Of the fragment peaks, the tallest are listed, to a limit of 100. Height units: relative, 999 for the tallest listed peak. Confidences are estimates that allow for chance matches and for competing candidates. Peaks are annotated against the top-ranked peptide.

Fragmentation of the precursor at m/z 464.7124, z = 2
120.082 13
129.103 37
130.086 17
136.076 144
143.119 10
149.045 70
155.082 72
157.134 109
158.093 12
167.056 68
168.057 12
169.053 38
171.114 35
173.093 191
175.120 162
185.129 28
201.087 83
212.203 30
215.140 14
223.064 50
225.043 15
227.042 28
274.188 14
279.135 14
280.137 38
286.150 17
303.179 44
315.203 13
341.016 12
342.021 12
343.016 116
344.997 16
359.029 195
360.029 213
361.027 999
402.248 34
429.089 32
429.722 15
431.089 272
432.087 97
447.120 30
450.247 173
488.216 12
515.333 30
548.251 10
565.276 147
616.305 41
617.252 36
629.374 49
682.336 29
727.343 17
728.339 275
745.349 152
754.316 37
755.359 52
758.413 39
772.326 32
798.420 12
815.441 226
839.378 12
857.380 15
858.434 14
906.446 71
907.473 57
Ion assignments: 728.34 y5, 173.09 a2, 450.25 y3, 175.12 y1, 565.28 y4, 136.08 imm(Y), 201.09 b2, 303.18 y2, 286.15 y2-NH3, 857.38 y6, 120.08 imm(F), 839.38 y6-H2O, 158.09 y1-NH3, 548.25 y4-NH3
Candidate: AEYDFQR
Chance of being right: 0.99
Other contenders: none found
Modifications: none; Formula: C41H57N11O14; Calculated monoisotopic mass: 927.4086 Da; Mass error: +1.7 ppm; Bond coverage: 6 of 6; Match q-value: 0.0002; Protein: Hypothetical membrane protein (BruAb1_1285, F8WJS4); Residues: 176-182; Organism: Brucella abortus; Order taken from the database: none

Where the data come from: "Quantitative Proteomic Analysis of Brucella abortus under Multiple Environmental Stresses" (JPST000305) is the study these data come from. The sample was sourced from Brucella abortus. The sample: strain: 104-M; material: cells. Digested with trypsin. Spectra were acquired on Q Exactive.